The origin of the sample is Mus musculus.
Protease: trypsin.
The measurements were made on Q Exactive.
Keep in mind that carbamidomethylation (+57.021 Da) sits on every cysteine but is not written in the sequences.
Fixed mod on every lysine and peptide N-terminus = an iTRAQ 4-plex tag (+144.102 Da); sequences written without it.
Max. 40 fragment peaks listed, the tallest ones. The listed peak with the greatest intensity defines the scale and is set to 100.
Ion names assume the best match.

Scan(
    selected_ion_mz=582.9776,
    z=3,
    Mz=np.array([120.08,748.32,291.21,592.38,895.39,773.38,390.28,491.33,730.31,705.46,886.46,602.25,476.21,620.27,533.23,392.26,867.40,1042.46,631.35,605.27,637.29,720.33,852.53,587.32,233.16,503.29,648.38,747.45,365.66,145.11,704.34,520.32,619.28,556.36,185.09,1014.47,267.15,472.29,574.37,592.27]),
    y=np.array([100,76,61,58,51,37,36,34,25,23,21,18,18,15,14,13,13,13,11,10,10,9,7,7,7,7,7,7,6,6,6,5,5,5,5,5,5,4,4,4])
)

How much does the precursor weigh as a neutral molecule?
By the relation M = (m/z − 1.00728) × 3, M is 1745.911 Da.

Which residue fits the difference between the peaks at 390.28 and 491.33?
The residue matching the gap of 101.05 is threonine (T), residue mass 101.05.

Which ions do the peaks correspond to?
291.21 -> y1 +K, 390.28 -> y2 +V, 491.33 -> y3 +T, 592.38 -> y4 +T, 705.46 -> y5 +I, 852.53 -> y6 +F, 476.21 -> b3 +DTN(+0.98), 533.23 -> b4 +G, 620.27 -> b5 +S, 748.32 -> b6 +Q, 895.39 -> b7 +F, 1042.46 -> b8 +F, 574.37 -> y4-H2O, 602.25 -> b5-H2O, 730.31 -> b6-H2O, 592.27 -> a5, 720.33 -> a6, 867.40 -> a7, 1014.47 -> a8, 120.08 -> immonium F, 145.11 -> whole tag

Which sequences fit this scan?
DTN(+0.98)GSQFFITTVK (confidence 95%)

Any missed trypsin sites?
None.

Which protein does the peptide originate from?
Peptidyl-prolyl cis-trans isomerase B (Ppib, P24369), residues 146 to 158.